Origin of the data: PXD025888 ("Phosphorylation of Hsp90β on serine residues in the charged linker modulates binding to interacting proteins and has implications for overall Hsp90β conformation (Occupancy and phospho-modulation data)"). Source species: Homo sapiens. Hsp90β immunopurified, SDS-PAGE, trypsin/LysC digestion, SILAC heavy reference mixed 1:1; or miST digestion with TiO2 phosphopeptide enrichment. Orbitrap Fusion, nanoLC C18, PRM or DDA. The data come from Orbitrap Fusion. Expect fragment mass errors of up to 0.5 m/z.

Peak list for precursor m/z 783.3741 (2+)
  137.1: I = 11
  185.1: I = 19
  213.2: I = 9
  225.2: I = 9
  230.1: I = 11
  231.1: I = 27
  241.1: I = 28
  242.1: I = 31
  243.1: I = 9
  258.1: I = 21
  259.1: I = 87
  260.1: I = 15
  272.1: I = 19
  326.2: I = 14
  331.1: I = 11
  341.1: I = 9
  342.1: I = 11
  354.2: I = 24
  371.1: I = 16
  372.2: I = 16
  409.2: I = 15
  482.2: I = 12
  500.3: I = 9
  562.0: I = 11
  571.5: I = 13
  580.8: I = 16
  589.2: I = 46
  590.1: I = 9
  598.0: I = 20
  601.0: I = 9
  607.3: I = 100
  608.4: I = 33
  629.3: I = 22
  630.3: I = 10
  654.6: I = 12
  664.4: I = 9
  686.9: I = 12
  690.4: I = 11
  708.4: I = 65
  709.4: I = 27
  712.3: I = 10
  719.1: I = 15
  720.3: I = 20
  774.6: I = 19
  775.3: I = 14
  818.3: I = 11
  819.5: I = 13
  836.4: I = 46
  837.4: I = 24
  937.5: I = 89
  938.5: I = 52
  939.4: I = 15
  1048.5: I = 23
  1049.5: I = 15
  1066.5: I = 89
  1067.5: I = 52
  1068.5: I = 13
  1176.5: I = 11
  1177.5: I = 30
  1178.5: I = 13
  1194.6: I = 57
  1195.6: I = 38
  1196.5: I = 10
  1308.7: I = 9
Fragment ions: y1 (185.1), y2 (272.1), y3 (409.2), y5 (607.3), y6 (708.4), y7 (836.4), y8 (937.5), y9 (1066.5), y10 (1194.6), y10++ (598.0), y11++ (654.6), y12++ (719.1), b2 (259.1), b3 (372.2), b4 (500.3), b5 (629.3), y9-H2O (1048.5), y10-NH3 (1177.5), b2-H2O (241.1), b3-H2O (354.2), b4-H2O (482.2), b6-H2O (712.3), a2 (231.1), precursor-H2O++ (774.6), y5 iso1 (608.4), b5 iso1 (630.3), y6 iso1 (709.4), y7 iso1 (837.4), y8 iso1 (938.5), y9 iso1 (1067.5), y10-NH3 iso1 (1178.5), y10 iso1 (1195.6)
ID: EEIQETQTPTHSR[+10.0083]
Chance of being right: 99%
PTMs: a heavy SILAC label on R13; Molecular formula: C57[13C]6H102N16[15N]4O26; Calculated monoisotopic mass: 1564.7357 Da; Precursor mass error: -1.3 ppm; Bonds covered: 11 of 12; Protein match: MKI67 FHA domain-interacting nucleolar phosphoprotein (NIFK, Q9BYG3); Species: Homo sapiens; Measured neutral mass: 1564.734 Da